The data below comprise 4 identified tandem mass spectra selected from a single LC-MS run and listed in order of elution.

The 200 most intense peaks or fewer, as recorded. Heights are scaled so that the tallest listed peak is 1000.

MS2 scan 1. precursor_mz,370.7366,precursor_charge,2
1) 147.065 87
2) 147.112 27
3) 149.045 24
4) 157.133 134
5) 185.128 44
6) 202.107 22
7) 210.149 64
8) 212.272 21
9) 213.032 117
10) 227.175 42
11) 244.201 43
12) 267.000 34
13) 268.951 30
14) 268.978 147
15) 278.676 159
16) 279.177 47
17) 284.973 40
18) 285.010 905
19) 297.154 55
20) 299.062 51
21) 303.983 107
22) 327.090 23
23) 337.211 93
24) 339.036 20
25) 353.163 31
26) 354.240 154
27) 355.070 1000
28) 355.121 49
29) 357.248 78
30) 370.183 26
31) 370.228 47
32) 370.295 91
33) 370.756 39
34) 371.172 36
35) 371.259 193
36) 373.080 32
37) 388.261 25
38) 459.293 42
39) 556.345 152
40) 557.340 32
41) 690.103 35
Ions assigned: 147.112 y1 +K, 388.261 y3 +QL, 459.293 y4 +A, 556.345 y5 +P, 278.676 y5++, 185.128 b2 +AL, 157.133 a2, 279.177 y5++ M+1
Peptide: ALPAQLK
Certainty: strong

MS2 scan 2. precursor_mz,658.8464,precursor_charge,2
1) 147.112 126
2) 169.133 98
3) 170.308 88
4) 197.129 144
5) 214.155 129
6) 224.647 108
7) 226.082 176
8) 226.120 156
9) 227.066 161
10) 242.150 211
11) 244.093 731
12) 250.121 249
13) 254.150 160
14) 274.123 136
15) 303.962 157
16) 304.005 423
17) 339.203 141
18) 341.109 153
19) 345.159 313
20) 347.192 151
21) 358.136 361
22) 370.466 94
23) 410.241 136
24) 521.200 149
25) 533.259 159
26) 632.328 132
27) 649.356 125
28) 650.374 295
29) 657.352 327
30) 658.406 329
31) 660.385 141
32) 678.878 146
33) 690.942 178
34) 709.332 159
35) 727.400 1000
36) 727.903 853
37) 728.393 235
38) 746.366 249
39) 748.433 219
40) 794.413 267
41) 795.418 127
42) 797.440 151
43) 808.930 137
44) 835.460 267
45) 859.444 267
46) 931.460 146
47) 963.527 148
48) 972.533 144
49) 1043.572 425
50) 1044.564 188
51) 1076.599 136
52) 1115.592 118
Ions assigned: 147.112 y1 +K, 347.192 y3 +AE, 533.259 y5 +GE, 632.328 y6 +V, 746.366 y7 +N, 859.444 y8 +L, 972.533 y9 +L, 1043.572 y10 +A, 274.123 b2 +LC[+57.0215], 345.159 b3 +A
Peptide: LC[+57.0215]ALLNVGEAEK
Certainty: very strong
Apparently also in the isolation window: DQNYPGAIAIHHPNVAEK, charge 3, m/z 658.67; its peaks: 244.093 b2, 358.136 b3, 521.200 b4, 657.352 y6, 794.413 y7, 1044.564 y9, 1115.592 y10

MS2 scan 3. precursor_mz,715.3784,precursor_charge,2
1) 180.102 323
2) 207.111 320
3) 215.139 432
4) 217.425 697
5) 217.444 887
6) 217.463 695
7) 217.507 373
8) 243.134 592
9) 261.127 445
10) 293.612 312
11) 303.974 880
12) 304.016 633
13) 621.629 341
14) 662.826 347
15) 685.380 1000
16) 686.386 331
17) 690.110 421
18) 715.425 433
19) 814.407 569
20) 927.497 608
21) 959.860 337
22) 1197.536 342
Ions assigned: 685.380 y5, 814.407 y6 +E, 927.497 y7 +L, 243.134 b2 +LE, 215.139 a2, 686.386 y5 M+1
Peptide: LEIM[+15.9949]LEPQVWR
Certainty: strong

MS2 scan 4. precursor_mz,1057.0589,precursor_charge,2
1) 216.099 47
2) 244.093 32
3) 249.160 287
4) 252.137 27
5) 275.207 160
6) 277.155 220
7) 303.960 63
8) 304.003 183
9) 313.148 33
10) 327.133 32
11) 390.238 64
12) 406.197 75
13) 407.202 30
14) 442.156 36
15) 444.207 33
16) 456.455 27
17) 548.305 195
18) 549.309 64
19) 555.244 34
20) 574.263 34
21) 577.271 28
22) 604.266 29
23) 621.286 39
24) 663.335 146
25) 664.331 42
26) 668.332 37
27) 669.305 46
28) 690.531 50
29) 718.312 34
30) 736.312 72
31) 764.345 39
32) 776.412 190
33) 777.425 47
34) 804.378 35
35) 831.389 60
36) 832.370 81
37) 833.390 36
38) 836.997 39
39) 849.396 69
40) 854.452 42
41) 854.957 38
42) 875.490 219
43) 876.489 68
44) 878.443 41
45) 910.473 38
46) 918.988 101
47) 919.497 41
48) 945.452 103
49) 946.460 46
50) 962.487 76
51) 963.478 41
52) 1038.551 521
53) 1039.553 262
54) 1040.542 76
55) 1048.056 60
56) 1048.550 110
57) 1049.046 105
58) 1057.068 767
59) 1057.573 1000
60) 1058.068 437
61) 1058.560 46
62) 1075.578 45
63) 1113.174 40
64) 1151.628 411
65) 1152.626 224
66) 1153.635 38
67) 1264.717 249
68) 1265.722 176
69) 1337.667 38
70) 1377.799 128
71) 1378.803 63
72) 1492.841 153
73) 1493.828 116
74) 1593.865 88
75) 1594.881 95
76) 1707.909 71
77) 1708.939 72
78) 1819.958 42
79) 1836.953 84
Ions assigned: 275.207 y2 +KK, 390.238 y3 +D, 548.305 y5 +SA, 663.335 y6 +D, 776.412 y7 +I, 875.490 y8 +V, 1038.551 y9 +Y, 1151.628 y10 +I, 1264.717 y11 +L, 1377.799 y12 +L, 1492.841 y13 +D, 1593.865 y14 +T, 1707.909 y15 +N, 854.452 y15++, 1836.953 y16 +E, 918.988 y16++, 277.155 b2 +YL, 406.197 b3 +E, 621.286 b5 +NT, 736.312 b6 +D, 849.396 b7 +L, 962.487 b8 +L, 1075.578 b9 +I, 1819.958 y16-NH3, 910.473 y16-NH3++, 604.266 b5-NH3, 718.312 b6-H2O, 831.389 b7-H2O, 832.370 b7-NH3, 945.452 b8-NH3, 249.160 a2, 1048.056 precursor-H2O++, 1048.550 precursor-NH3++, 216.099 int. NT, 244.093 int. EN, 444.207 int. NTDL, 407.202 b3 M+1, 549.309 y5 M+1, 854.957 y15++ M+1, 876.489 y8 M+1, 919.497 y16++ M+1, 946.460 b8-NH3 M+1, 1039.553 y9 M+1, 1049.046 precursor-NH3++ M+1, 1152.626 y10 M+1, 1153.635 y10 M+2, 1265.722 y11 M+1, 1378.803 y12 M+1, 1594.881 y14 M+1
Peptide: YLENTDLLIYVIDSADKK
Certainty: very strong

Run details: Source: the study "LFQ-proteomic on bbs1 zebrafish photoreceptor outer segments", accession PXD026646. The sample was prepared from Danio rerio. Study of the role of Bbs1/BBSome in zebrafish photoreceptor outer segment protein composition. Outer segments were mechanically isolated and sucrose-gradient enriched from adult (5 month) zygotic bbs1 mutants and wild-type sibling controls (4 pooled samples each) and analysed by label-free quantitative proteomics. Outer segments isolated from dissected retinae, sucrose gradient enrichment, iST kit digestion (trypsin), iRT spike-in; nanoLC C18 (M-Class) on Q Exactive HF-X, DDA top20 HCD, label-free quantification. Experimental condition: material: photoreceptor outer segments (retina); genotype: wild type sibling; time: adult, 5 months; extract: sucrose gradient enriched outer segments. Cleavage enzyme: trypsin. Ions fragmented via HCD.